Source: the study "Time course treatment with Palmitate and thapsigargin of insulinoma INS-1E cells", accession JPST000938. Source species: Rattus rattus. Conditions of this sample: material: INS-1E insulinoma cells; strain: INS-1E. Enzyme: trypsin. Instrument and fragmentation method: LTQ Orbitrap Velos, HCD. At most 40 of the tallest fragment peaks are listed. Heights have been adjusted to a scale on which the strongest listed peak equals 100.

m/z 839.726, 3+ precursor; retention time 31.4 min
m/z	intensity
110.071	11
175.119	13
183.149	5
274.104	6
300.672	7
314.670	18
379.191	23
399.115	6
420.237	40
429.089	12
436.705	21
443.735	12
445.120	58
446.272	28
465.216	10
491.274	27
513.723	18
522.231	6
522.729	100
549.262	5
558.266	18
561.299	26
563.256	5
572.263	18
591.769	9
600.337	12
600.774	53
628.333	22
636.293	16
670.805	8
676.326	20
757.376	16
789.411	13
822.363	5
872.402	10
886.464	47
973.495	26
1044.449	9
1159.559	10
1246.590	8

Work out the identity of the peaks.
mz,ion
175.119,y1
446.272,y4
561.299,y5
676.326,y6
789.411,y7
886.464,y8
443.735,y8^2
973.495,y9
1159.559,y11
1246.590,y12
420.237,b1
491.274,b2
628.333,b3
314.670,b3^2
757.376,b4
379.191,b4^2
872.402,b5
436.705,b5^2
465.216,b6^2
1044.449,b7
522.729,b7^2
572.263,b8^2
600.774,b9^2
636.293,b10^2
513.723,b7-H2O^2
563.256,b8-H2O^2
591.769,b9-H2O^2
670.805,b11-H2O^2
600.337,a3
274.104,int(SGE)
110.071,imm. H

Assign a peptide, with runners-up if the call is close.
(+304.21)-DAHEN(+0.98)GDVGASGESPLDDTAVR (confidence 99%)

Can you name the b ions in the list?
b1, b2, b3, b4, b5, b6, b7, b8, b9 and b10.